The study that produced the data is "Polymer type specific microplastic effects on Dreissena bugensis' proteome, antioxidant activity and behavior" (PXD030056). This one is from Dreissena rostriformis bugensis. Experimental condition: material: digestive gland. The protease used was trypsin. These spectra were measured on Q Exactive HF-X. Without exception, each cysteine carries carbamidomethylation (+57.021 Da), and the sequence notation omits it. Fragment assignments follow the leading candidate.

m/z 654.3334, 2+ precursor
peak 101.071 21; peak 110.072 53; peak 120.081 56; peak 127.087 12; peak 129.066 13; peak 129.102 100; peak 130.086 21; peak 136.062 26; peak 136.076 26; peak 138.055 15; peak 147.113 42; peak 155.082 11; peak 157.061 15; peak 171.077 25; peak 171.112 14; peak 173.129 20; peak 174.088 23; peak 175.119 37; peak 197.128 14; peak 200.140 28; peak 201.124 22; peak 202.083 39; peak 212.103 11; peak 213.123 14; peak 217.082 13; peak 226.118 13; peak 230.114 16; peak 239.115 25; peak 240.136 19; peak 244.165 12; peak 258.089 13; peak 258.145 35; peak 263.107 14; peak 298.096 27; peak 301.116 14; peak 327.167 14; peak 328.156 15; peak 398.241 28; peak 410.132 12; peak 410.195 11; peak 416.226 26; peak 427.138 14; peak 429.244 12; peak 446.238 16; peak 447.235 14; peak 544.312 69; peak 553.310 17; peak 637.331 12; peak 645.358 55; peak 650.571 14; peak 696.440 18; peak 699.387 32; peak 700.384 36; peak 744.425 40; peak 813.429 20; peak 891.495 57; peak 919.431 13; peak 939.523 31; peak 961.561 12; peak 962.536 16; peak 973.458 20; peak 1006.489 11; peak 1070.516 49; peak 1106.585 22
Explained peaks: y1 +K at 147.11, y6 at 544.31, y7 +T at 645.36, y8 +V at 744.43, y9 +F at 891.50, y10 +A at 962.54, y12 +GS at 1106.59, b2 +NS at 202.08, y1-H2O at 129.10, y1-NH3 at 130.09, y2-H2O at 200.14, y2-NH3 at 201.12, y5-H2O at 429.24, a2 at 174.09, int(SAA-H2O) at 212.10, int(SAA) at 230.11, int(PSAA) at 327.17, imm. F at 120.08
Top candidate: NSGSAFVTPSAAAK
Probability correct: 0.99
Alternatives: none
Error: +0.4 ppm
Neutral mass: 1306.652 Da
Specificity: one end was not made by the enzyme